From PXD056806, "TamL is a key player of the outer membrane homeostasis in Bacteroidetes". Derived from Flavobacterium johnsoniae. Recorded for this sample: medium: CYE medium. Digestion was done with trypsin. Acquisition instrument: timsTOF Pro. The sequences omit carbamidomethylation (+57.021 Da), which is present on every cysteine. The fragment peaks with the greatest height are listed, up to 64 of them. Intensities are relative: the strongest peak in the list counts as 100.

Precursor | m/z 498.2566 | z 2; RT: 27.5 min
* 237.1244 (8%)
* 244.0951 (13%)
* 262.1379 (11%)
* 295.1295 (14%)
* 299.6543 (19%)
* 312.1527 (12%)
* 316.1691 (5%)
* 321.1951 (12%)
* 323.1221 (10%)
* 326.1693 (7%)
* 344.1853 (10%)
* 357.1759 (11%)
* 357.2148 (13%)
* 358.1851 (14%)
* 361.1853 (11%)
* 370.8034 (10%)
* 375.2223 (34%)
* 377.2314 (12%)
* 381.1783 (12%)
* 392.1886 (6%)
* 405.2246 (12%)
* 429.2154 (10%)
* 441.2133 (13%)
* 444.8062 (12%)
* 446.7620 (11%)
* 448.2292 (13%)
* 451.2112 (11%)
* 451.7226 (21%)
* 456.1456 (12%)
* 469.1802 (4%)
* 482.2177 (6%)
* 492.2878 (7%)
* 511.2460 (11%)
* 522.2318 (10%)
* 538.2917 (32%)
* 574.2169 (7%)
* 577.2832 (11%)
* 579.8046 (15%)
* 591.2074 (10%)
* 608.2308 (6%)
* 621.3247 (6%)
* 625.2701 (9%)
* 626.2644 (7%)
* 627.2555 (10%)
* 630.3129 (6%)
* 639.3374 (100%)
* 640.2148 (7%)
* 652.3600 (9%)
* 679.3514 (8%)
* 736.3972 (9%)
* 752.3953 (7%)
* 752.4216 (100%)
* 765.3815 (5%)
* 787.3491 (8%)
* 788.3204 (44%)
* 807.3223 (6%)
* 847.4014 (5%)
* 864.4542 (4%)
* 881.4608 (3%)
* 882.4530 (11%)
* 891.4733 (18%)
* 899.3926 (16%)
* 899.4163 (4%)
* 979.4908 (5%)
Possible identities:
1. NEITYIDK (confidence 99%)
Modified residues: none; Precursor error: +1.5 ppm; Intensity explained: 37%; Protein match: TonB-linked outer membrane protein, SusC/RagA family (SAMN05444388_101374, A0A1M5GE35); Protein positions: 788-795; Taxon: Flavobacterium johnsoniae; Measured neutral mass: 994.499 Da; Order not fixed by the main ion series: D7-K8
Annotated peaks: b2 244.0951, y2 262.1379, b3 357.1759, y3-H2O 357.2148, y3 375.2223, y4 538.2917, y5-H2O 621.3247, y5 639.3374, y6 752.4216, y7 881.4608